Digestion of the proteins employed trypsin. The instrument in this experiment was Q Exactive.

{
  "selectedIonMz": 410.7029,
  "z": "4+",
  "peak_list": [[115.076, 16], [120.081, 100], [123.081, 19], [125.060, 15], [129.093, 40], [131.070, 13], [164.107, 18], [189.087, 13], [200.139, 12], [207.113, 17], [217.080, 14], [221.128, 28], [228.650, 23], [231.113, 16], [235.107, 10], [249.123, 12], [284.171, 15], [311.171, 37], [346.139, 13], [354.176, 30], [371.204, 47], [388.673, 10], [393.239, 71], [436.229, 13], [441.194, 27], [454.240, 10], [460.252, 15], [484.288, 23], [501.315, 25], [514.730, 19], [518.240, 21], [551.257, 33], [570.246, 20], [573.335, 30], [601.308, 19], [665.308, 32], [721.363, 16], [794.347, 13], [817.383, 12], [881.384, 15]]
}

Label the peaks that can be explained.
284.17: y2 +HK
518.24: y4 +SM(+15.99)
665.31: y5 +F
794.35: y6 +E
881.38: y7 +S
441.19: y7 2+
514.73: y8 2+ +F
371.20: b3 +KQN
484.29: b4 +I
454.24: y4-CH4SO
601.31: y5-CH4SO
388.67: y6-H2O 2+
817.38: y7-CH4SO
570.25: y9-NH3 2+
120.08: b2-H2O 2+
354.18: b3-NH3
189.09: int. SE-CO
207.11: int. FS-CO
217.08: int. SE
235.11: int. FS

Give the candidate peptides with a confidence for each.
1. KQNIQFSEFSM(+15.99)HK - 0.99